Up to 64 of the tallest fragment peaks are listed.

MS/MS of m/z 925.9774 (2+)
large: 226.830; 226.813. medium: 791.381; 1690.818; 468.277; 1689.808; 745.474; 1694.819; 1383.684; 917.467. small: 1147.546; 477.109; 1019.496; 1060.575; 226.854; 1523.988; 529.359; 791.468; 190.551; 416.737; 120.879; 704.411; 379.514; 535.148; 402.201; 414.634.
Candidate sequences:
1. (tmtpro)-YVHQLDNNASVMR (confidence 0.90)
Modified residues: a TMTpro tag on the N-terminus
Share of listed intensity explained: 22%
Bonds covered: 4 of 12
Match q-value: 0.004
Ions assigned:
y7: 791.381
y9: 1019.496
y10: 1147.546
y12: 1383.684
b1: 468.277
b3: 704.411
b6: 1060.575
precursor-NH3²⁺: 917.467

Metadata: The proteins had been digested by trypsin. Recorded on Orbitrap Fusion Lumos.